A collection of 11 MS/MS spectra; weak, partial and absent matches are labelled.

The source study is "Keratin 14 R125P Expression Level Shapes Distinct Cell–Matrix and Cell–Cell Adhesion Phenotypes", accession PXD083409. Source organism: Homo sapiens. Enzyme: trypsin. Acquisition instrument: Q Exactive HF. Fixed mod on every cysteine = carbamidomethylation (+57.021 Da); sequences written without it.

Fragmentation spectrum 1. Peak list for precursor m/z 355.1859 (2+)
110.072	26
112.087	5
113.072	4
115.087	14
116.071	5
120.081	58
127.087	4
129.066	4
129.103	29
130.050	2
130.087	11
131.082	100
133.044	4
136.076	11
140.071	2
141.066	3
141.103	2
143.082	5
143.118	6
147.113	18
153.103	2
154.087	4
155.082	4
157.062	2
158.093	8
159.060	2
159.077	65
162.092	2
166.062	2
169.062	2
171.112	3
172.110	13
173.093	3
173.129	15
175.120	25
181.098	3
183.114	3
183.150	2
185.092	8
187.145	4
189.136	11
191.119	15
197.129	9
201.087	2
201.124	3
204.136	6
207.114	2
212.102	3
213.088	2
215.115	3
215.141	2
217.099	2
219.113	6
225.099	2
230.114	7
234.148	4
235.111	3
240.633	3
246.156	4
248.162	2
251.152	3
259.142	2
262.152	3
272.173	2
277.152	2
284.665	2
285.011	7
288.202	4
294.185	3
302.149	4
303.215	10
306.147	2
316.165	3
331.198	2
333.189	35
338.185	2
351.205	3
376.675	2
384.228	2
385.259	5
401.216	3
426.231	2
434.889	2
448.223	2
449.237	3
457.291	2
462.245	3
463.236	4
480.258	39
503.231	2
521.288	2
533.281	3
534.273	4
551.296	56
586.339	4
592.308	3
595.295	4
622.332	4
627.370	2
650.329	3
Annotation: 115.087 (int(AA-CO)), 120.081 (immonium F), 131.082 (a2), 141.066 (b2-H2O), 143.082 (int(AA)), 159.077 (b2), 172.110 (y1-NH3), 189.136 (y1), 191.119 (int(AF-CO)), 207.114 (int(FS-CO)), 212.102 (b3-H2O), 217.099 (int(FS-H2O)), 219.113 (int(AF)), 230.114 (b3), 235.111 (int(FS)), 240.633 (y4++), 246.156 (y2), 306.147 (int(AFS)), 316.165 (y3-NH3), 333.189 (y3), 462.245 (y4-H2O), 463.236 (y4-NH3), 480.258 (y4), 503.231 (b6-H2O), 533.281 (y5-H2O), 534.273 (y5-NH3), 551.296 (y5), 622.332 (y6)
First choice: SAAFSGR(+14.02) (good, 85%)
Elemental formula: C30H48N10O10 | Calculated mass: 708.3555 Da | Precursor error: +2.5 ppm | From protein: Keratin, type II cytoskeletal 7 (KRT7, P08729) | Protein positions: 14-20 | Organism: Homo sapiens | Observed mass: 708.357 Da | Order not fixed by the main ion series: none

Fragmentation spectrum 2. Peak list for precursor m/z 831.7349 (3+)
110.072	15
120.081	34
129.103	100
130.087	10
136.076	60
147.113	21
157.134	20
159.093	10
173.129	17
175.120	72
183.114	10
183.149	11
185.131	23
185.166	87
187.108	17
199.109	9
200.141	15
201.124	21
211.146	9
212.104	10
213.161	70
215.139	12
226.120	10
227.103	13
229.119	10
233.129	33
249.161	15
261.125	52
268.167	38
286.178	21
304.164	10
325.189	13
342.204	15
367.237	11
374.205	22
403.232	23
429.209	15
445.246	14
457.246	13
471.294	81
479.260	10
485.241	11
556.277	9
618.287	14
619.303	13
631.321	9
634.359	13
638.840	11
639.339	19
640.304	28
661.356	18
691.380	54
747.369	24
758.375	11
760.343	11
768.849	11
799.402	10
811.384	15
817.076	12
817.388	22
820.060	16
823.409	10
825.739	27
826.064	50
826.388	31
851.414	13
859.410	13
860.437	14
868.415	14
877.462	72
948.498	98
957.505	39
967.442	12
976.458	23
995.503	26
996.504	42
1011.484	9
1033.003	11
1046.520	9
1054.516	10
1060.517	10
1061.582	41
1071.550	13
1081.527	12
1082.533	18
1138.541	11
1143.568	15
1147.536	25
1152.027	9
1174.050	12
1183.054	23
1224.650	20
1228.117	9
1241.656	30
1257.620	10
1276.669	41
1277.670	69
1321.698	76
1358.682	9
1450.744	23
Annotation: 175.120 (y1), 183.114 (b2-NH3), 200.141 (b2), 304.164 (y2), 325.189 (int(LNP)), 342.204 (int(EVL)), 403.232 (y3), 429.209 (b4), 479.260 (y8++), 619.303 (y5), 747.369 (y6), 758.375 (b7), 760.343 (b14-NH3++), 768.849 (b14++), 817.388 (b15++), 825.739 (p-H2O+++), 826.064 (p-NH3+++), 859.410 (y15-H2O++), 868.415 (y15++), 957.505 (y8), 967.442 (y17-H2O++), 976.458 (y17++), 1033.003 (y18++), 1054.516 (y9-NH3), 1071.550 (y9), 1082.533 (b10-NH3), 1138.541 (y20-H2O++), 1147.536 (y20++), 1174.050 (y21-H2O++), 1183.054 (y21++), 1241.656 (y11)
First choice: KANDITDEVLDGLNPIQTDVER + a calcium ion in place of two protons (+37.947 Da) (site open) (good, 90%)
From protein: Laminin subunit alpha-3 (LAMA3, Q16787) | Protein positions: 2294-2315 | Organism: Homo sapiens | Observed mass: 2492.183 Da

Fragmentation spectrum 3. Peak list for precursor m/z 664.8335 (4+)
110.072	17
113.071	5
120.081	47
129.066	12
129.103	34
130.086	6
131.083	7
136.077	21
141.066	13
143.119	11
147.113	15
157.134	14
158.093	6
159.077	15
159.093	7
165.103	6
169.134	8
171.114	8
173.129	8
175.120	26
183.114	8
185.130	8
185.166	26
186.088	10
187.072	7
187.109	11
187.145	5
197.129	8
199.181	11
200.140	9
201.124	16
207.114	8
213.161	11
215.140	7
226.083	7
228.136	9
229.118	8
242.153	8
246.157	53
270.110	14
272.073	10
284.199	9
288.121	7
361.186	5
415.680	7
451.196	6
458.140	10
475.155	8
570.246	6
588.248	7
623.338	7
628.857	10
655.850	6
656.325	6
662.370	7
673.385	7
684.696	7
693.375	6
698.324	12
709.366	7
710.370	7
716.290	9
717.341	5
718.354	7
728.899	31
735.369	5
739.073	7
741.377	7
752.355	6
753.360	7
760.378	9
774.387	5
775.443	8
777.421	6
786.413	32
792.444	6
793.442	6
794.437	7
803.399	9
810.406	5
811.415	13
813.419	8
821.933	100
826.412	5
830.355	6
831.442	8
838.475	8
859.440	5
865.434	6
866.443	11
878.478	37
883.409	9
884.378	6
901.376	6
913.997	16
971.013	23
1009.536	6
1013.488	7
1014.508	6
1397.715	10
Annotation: 158.093 (y1-NH3), 175.120 (y1), 246.157 (y2), 272.073 (b2-NH3), 361.186 (y3), 458.140 (b4-NH3), 475.155 (b4), 588.248 (b5), 628.857 (y11++), 693.375 (y12++), 716.290 (b6), 728.899 (y13++), 786.413 (y14++), 813.419 (y15-NH3++), 821.933 (y15++), 830.355 (b7), 878.478 (y16++), 901.376 (b8), 913.997 (y17++), 971.013 (y18++)
First choice: QCAN(+0.98)LQNAIADAEQRGELALKDAR (good, 90%) or Q(+0.98)CANLQNAIADAEQRGELALKDAR (speculative, 5%)
Elemental formula: C108H182N36O40S | Calculated mass: 2655.3035 Da | Precursor error: +0.5 ppm | From protein: Keratin, type II cytoskeletal 5 (KRT5, P13647) | Protein positions: 406-429 | Organism: Homo sapiens | Observed mass: 2655.305 Da | Order not fixed by the main ion series: Q1-N4, Q14-K21

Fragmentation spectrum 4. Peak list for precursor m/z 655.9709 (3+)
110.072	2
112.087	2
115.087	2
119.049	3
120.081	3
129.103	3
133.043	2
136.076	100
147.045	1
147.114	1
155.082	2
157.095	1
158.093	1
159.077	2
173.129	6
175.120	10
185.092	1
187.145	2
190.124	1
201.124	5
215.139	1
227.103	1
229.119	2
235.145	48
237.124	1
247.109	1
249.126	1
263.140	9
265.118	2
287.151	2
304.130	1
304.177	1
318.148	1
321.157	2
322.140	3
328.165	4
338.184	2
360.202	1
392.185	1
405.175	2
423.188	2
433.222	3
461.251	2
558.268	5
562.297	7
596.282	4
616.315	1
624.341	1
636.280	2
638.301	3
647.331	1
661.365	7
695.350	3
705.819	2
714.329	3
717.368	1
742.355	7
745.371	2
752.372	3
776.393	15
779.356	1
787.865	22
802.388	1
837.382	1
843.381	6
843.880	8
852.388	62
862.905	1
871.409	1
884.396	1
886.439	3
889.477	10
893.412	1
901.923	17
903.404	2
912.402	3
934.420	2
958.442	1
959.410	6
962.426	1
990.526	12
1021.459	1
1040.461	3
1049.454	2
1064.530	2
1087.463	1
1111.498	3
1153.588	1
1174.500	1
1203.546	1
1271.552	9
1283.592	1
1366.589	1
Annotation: 112.087 (immonium R-NH3), 120.081 (immonium F), 133.043 (immonium C(cam)), 136.076 (immonium Y), 155.082 (int(PG)), 158.093 (y1-NH3), 175.120 (y1), 185.092 (int(PS)), 201.124 (int(VE-CO)), 229.119 (int(VE)), 235.145 (a2), 263.140 (b2), 304.177 (int(FR)), 318.148 (int(PGY)), 321.157 (y2-NH3), 328.165 (y5++), 338.184 (y2), 392.185 (b3), 405.175 (int(SPGY)), 433.222 (int(EFR)), 558.268 (y4), 636.280 (y11++), 638.301 (y5-NH3), 695.350 (b5), 705.819 (y12-NH3++), 714.329 (y12++), 742.355 (y6), 779.356 (y13-NH3++), 787.865 (y13++), 843.381 (y14-H2O++), 843.880 (y14-NH3++), 852.388 (y14++), 893.412 (y15-NH3++), 901.923 (y15++), 959.410 (y8), 1064.530 (b9), 1087.463 (y9), 1174.500 (y10), 1271.552 (y11)
First choice: YVEFRPSQGCSPGYYR (firm, 99%)
Elemental formula: C88H124N24O26S | Calculated mass: 1964.8839 Da | Precursor error: +3.5 ppm | From protein: Isoform 1 of Laminin subunit alpha-3 (LAMA3, Q16787-1) | Protein positions: 50-65 | Organism: Homo sapiens | Observed mass: 1964.891 Da | Order not fixed by the main ion series: G13-Y14

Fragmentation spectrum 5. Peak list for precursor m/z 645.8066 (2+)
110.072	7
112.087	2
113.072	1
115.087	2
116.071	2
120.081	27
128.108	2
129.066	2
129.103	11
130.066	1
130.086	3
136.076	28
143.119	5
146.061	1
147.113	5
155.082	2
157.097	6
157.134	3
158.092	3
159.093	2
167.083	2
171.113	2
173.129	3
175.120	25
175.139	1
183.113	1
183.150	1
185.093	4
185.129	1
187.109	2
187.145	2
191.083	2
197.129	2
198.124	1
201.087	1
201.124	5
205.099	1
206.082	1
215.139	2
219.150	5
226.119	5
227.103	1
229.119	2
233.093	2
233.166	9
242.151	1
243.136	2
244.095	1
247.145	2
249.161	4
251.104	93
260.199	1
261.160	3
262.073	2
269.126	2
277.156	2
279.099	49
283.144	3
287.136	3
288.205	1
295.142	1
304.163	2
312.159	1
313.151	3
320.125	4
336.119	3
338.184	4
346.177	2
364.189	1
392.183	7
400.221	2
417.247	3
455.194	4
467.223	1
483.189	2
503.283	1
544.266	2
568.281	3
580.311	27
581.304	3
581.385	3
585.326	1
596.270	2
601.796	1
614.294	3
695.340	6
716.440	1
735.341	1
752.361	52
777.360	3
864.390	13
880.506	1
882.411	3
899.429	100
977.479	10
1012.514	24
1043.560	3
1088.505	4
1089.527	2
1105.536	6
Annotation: 112.087 (immonium R-NH3), 120.081 (immonium F), 136.076 (immonium Y), 158.092 (y1-NH3), 175.120 (y1), 205.099 (int(FG)), 215.139 (int(IE-CO)), 233.166 (int(IF-CO)), 243.136 (int(IE)), 249.161 (int(YI-CO)), 251.104 (a2), 261.160 (int(IF)), 277.156 (int(YI)), 279.099 (b2), 287.136 (y2-NH3), 304.163 (y2), 320.125 (int(FGN(+0.98))), 336.119 (int(GN(+0.98)Y)), 364.189 (a3), 392.183 (b3), 400.221 (y3-NH3), 417.247 (y3), 483.189 (int(FGN(+0.98)Y)), 568.281 (a5), 580.311 (y4), 596.270 (b5), 695.340 (y5), 752.361 (y6), 899.429 (y7), 1012.514 (y8)
First choice: DYIFGN(+0.98)YIER (firm, 99%)
Elemental formula: C60H83N13O19 | Calculated mass: 1289.5928 Da | Precursor error: +4.5 ppm | From protein: Inter-alpha-trypsin inhibitor heavy chain H3 (ITIH3, Q06033) | Protein positions: 547-556 | Organism: Homo sapiens | Observed mass: 1289.599 Da | Order not fixed by the main ion series: D1-Y2

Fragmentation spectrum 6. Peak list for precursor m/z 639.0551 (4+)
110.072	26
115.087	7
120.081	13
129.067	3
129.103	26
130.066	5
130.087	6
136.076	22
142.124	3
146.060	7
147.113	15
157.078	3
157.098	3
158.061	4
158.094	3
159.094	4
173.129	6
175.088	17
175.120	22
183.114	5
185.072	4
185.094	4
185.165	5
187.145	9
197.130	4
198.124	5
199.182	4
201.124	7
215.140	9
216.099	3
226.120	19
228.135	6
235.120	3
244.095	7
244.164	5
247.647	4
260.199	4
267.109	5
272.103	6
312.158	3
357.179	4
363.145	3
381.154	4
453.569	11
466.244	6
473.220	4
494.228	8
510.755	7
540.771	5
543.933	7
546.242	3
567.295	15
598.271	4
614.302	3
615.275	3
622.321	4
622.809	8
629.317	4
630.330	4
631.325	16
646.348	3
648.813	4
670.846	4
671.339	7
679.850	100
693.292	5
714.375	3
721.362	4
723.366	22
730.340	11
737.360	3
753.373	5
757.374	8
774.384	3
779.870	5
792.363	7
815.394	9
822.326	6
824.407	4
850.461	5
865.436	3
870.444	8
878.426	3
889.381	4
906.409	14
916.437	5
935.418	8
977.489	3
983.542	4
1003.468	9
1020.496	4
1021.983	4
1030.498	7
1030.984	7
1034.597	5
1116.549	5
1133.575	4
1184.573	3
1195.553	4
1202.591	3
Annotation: 110.072 (immonium H), 120.081 (immonium F), 136.076 (immonium Y), 157.098 (int(PS-CO)), 158.094 (y1-NH3), 159.094 (immonium W), 173.129 (int(LS-CO)), 175.120 (y1), 183.114 (int(LS-H2O)), 185.094 (int(PS)), 198.124 (int(PQ-CO)), 201.124 (int(LS)), 216.099 (int(NE-CO)), 226.120 (int(PQ)), 228.135 (b2), 235.120 (int(HP)), 244.095 (int(NE)), 247.647 (y3++), 267.109 (int(EH)), 357.179 (b3), 363.145 (int(NEH-H2O)), 381.154 (int(NEH)), 453.569 (y10+++), 510.755 (y7++), 546.242 (b9-NH3++), 567.295 (y8++), 598.271 (b10++), 622.321 (y9-H2O++), 622.809 (y9-NH3++), 631.325 (y9++), 670.846 (y10-H2O++), 671.339 (y10-NH3++), 679.850 (y10++), 723.366 (y11++), 753.373 (y5-NH3), 792.363 (b7), 815.394 (y12-H2O++), 824.407 (y12++), 889.381 (b8-NH3), 906.409 (b8), 916.437 (y6-NH3), 1003.468 (y7-NH3), 1020.496 (y7), 1021.983 (y16-NH3++), 1030.498 (y16++), 1116.549 (y8-NH3), 1133.575 (y8)
First choice: LNEHPSNNW(+15.99)SPQLSYFEYRR (good, 90%)
Elemental formula: C114H161N33O35 | Calculated mass: 2552.1833 Da | Precursor error: +3.1 ppm | From protein: Laminin subunit gamma-2 (LAMC2, Q13753) | Protein positions: 319-338 | Organism: Homo sapiens | Observed mass: 2552.191 Da | Order not fixed by the main ion series: L1-N2, P5-N7, S14-E17, Y18-R19

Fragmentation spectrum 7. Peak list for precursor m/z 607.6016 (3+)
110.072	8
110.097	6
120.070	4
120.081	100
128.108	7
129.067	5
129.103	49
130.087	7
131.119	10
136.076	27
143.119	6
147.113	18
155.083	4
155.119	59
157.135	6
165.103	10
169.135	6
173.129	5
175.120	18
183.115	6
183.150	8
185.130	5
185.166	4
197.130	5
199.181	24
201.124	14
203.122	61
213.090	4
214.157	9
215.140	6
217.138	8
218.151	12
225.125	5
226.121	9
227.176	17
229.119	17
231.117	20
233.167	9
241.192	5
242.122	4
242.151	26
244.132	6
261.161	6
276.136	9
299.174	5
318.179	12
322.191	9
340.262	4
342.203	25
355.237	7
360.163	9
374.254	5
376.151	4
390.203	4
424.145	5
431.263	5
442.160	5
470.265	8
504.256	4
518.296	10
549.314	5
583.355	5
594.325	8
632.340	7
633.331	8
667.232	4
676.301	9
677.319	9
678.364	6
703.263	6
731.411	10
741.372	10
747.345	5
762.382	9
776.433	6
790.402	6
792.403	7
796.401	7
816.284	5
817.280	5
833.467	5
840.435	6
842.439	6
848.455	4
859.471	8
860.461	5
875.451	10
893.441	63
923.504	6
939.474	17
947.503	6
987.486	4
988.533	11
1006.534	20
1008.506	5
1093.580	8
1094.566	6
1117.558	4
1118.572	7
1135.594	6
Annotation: 120.081 (immonium F), 129.103 (y1-H2O), 130.087 (y1-NH3), 136.076 (immonium Y), 147.113 (y1), 244.132 (y2-NH3), 318.179 (y3), 431.263 (y4), 442.160 (b5-H2O), 594.325 (y5), 703.263 (b7), 741.372 (y6), 776.433 (y7-CH4SO), 816.284 (b8-H2O), 817.280 (b8-NH3), 840.435 (y7), 923.504 (y8-CH4SO), 987.486 (y8)
First choice: EN(+0.98)GGTENMFVM(+15.99)YLGNK (good, 90%)
Elemental formula: C77H117N19O28S2 | Calculated mass: 1819.7757 Da | Precursor error: +4.0 ppm | From protein: Laminin subunit alpha-3 (LAMA3, Q16787) | Protein positions: 2427-2442 | Organism: Homo sapiens | Observed mass: 1819.783 Da | Order not fixed by the main ion series: E1-N7, G14-N15

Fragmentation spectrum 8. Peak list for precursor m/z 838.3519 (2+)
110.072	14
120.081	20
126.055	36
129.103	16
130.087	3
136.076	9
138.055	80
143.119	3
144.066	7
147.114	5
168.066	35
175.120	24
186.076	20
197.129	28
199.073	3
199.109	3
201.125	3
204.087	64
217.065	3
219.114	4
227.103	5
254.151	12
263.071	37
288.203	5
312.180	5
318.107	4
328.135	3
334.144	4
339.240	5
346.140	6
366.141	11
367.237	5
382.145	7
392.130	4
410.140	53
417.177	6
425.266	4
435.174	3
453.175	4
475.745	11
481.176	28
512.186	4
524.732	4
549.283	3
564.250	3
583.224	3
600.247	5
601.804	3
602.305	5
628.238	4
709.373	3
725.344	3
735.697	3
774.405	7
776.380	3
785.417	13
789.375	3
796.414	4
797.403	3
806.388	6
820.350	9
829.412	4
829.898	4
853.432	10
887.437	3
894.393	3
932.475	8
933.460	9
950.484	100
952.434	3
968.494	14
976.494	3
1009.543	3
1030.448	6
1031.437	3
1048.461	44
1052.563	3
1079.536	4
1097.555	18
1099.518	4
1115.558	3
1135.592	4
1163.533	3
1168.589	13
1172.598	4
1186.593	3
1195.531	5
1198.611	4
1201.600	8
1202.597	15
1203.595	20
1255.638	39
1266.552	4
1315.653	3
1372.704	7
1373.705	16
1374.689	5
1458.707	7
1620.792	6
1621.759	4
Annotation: 110.072 (immonium H), 120.081 (immonium F), 175.120 (y1), 199.073 (b2-CH4SO), 263.071 (b2), 312.180 (y2), 346.140 (b3-CH4SO), 382.145 (a3), 392.130 (b3-H2O), 410.140 (b3), 417.177 (b4-CH4SO), 425.266 (y3), 475.745 (y9-H3PO4++), 481.176 (b4), 524.732 (y9++), 549.283 (y10-H3PO4++), 564.250 (b5-CH4SO), 600.247 (a5), 628.238 (b5), 709.373 (y6-H3PO4), 789.375 (p-H3PO4++), 796.414 (y7-H3PO4), 853.432 (y8-H3PO4), 894.393 (y7), 950.484 (y9-H3PO4), 1030.448 (y9-H2O), 1031.437 (y9-NH3), 1048.461 (y9), 1097.555 (y10-H3PO4), 1168.589 (y11-H3PO4), 1195.531 (y10), 1266.552 (y11), 1315.653 (y12-H3PO4)
First choice: M(+15.99)DFAFPGSTNS(+79.97)LHR (fair, 70%) or M(+15.99)DFAFPGST(+79.97)NSLHR (speculative, 20%) or M(+15.99)DFAFPGS(+79.97)TNSLHR (speculative, 5%)
From protein: Integrin beta-4 (ITGB4, P16144) | Protein positions: 1447-1460 | Organism: Homo sapiens | Observed mass: 1674.689 Da

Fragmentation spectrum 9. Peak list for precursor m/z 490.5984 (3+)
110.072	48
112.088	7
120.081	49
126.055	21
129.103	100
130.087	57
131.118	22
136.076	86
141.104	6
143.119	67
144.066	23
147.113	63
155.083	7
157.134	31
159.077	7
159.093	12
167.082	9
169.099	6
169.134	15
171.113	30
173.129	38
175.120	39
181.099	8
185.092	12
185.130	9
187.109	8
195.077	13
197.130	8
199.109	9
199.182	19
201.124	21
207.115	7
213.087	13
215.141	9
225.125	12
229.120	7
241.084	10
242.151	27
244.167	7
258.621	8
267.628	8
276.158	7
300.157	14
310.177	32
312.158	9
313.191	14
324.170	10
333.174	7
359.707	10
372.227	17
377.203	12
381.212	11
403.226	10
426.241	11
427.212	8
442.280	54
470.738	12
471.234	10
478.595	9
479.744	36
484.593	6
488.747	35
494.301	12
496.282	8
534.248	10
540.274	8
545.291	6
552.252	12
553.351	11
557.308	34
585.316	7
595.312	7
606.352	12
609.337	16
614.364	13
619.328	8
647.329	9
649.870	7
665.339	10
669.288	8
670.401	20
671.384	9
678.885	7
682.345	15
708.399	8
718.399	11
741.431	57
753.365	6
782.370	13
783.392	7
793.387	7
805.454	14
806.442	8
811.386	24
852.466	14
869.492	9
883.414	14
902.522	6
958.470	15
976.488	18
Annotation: 110.072 (immonium H), 112.088 (immonium R-NH3), 129.103 (y1-H2O), 130.087 (y1-NH3), 136.076 (immonium Y), 144.066 (a1), 147.113 (y1), 241.084 (b2-H2O), 267.628 (b4-H2O++), 300.157 (int(DIA)), 310.177 (y2), 312.158 (int(PVD)), 324.170 (b5-H2O++), 333.174 (b5++), 381.212 (y3), 403.226 (y7++), 479.744 (b8-H2O++), 484.593 (p-H2O+++), 488.747 (b8++), 494.301 (y4), 496.282 (int(PVDIA)), 534.248 (b4-H2O), 545.291 (b9++), 552.252 (b4), 606.352 (y10++), 647.329 (b5-H2O), 649.870 (y11++), 665.339 (b5), 708.399 (y6), 805.454 (y7), 958.470 (b8-H2O), 976.488 (b8)
First choice: (+42.01)-ESHRLPVDIAYK (fair, 65%)
Observed mass: 1468.773 Da

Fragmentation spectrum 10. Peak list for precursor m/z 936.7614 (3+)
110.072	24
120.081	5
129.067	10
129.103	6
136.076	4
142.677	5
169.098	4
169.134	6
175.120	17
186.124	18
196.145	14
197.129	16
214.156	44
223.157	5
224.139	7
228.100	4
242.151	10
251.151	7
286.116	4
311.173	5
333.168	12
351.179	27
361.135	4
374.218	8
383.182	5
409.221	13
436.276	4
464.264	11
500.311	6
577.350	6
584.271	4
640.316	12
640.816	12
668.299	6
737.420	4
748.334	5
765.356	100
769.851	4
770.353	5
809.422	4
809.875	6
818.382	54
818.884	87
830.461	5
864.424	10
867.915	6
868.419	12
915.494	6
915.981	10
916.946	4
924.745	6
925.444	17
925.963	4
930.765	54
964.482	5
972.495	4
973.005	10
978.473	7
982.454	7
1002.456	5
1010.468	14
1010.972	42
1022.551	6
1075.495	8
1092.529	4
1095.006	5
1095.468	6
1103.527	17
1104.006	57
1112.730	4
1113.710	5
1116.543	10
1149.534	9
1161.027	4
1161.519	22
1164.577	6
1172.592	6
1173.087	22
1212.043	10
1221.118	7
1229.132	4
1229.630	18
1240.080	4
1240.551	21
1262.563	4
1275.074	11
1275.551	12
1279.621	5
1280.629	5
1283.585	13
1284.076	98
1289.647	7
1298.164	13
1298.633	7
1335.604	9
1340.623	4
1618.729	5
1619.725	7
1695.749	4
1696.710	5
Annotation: 120.081 (immonium F), 169.134 (int(VP-CO)), 175.120 (y1), 197.129 (int(VP)), 214.156 (a2), 224.139 (b2-H2O), 242.151 (b2), 311.173 (b3-H2O), 374.218 (y3), 584.271 (b6-H2O), 640.316 (y10++), 640.816 (y10++ 13C), 769.851 (y13++), 770.353 (b8-H2O), 809.875 (y14-NH3++), 818.382 (y14++), 818.884 (y14++ 13C), 867.915 (y15++), 868.419 (y15++ 13C), 925.444 (y16++), 930.765 (p-H2O+++), 982.454 (y17++), 1002.456 (y18-NH3++), 1010.972 (y18++), 1075.495 (y19++), 1095.006 (y20-H2O++), 1095.468 (y20-NH3++), 1104.006 (y20++), 1161.519 (y21++), 1212.043 (y22++), 1240.551 (y23++), 1275.074 (y24-H2O++), 1275.551 (y24-NH3++), 1279.621 (y10), 1280.629 (y10 13C), 1284.076 (y24++), 1340.623 (y25++), 1618.729 (y14-NH3), 1619.725 (y14-NH3 13C)
First choice: QISGTDGEGNN(+0.98)VPSGDFSREWAEAQR (speculative, 30%)
Observed mass: 2807.262 Da

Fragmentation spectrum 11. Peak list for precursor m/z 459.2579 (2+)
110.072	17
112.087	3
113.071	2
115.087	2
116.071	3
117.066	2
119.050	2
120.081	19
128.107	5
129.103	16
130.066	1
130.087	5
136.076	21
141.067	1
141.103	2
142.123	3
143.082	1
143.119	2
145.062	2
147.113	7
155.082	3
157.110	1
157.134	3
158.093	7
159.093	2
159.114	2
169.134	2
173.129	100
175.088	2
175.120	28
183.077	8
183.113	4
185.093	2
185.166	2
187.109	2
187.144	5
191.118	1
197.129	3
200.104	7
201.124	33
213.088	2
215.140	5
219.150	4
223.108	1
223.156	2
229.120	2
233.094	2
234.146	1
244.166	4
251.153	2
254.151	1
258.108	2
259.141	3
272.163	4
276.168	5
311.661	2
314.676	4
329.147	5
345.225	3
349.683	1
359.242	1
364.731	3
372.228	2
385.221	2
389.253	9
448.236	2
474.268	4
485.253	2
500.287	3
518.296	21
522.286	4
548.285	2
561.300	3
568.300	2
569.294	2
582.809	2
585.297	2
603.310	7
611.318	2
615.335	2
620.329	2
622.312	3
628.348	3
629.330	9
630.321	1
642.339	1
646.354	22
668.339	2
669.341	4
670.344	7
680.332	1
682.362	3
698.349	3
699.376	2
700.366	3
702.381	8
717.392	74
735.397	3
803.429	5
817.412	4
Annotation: 112.087 (immonium R-NH3), 157.110 (y1-H2O), 158.093 (y1-NH3), 173.129 (a2), 175.120 (y1), 183.113 (b2-H2O), 187.144 (int(LT-CO)), 197.129 (int(LT-H2O)), 200.104 (int(AQ)), 201.124 (b2), 215.140 (int(LT)), 244.166 (a3), 254.151 (b3-H2O), 258.108 (int(QQ(+0.98))), 259.141 (y2-NH3), 272.163 (b3), 276.168 (y2), 314.676 (y5-H2O++), 329.147 (int(AQQ(+0.98))), 372.228 (y3-NH3), 389.253 (y3), 500.287 (y4-H2O), 518.296 (y4), 628.348 (y5-H2O), 629.330 (y5-NH3), 646.354 (y5), 699.376 (y6-H2O), 700.366 (y6-NH3), 717.392 (y6)
First choice: SLAQQ(+0.98)LTR (firm, 98%)
Elemental formula: C38H68N12O14 | Calculated mass: 916.4978 Da | Precursor error: +3.8 ppm | From protein: Laminin subunit gamma-2 (LAMC2, Q13753) | Protein positions: 825-832 | Organism: Homo sapiens | Observed mass: 916.501 Da | Order not fixed by the main ion series: S1-L2